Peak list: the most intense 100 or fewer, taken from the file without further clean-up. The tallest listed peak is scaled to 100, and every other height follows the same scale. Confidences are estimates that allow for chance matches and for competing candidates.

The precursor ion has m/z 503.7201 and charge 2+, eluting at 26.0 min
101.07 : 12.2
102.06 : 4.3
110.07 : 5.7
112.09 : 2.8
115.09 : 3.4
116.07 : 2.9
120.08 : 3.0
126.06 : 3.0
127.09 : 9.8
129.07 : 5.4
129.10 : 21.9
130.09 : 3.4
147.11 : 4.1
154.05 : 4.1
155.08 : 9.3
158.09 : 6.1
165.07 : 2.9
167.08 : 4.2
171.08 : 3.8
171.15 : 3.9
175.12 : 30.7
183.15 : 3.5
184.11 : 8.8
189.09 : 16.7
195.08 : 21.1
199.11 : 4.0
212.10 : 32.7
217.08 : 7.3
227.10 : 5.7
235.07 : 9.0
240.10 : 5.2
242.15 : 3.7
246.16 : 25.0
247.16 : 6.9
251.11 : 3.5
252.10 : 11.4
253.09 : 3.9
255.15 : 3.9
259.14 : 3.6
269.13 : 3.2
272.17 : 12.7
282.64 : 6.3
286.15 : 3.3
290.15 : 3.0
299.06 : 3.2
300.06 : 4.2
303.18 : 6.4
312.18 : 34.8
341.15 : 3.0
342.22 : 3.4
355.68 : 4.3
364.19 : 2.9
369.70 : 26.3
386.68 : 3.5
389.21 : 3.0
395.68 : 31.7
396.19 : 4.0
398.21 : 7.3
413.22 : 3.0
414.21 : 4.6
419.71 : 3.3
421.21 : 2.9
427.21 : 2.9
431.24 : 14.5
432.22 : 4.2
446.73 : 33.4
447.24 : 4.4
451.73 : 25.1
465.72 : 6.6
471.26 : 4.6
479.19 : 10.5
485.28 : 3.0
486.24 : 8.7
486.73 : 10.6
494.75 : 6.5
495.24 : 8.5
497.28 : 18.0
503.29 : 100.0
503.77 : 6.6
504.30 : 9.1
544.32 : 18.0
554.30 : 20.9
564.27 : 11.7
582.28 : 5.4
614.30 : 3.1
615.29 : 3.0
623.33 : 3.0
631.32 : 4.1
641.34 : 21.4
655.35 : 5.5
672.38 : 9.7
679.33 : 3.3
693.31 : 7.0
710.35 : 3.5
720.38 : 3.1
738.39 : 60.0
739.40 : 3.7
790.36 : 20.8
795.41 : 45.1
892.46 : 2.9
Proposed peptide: SEPEHDHR
Match confidence: 99%
Close rivals: n/a
Chemical formula: C40H59N15O16
Theoretical neutral mass: 1005.4264 Da
Precursor error: -0.8 ppm
Matched intensity: 20%
Cleavages seen: 6 of 7
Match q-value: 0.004
Specificity: one end was not made by the enzyme
Residues whose order the peaks leave open: S1-E2
Fragment assignments:
ion	m/z
y1	175.12
y2	312.18
y3	427.21
y4	564.27
y4^2+	282.64
y5	693.31
y6	790.36
y6^2+	395.68
b2	217.08
y1-NH3	158.09
y6-H2O^2+	386.68
a2	189.09
int. PEHD	479.19
immonium E	102.06
immonium H	110.07
immonium R-NH3	112.09

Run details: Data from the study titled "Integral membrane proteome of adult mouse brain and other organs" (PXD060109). Source organism: Mus musculus. Recorded for this sample: genotype: wild type; material: kidney; extract: integral membrane fraction (carbonate-extracted); time: adult. Digest: trypsin.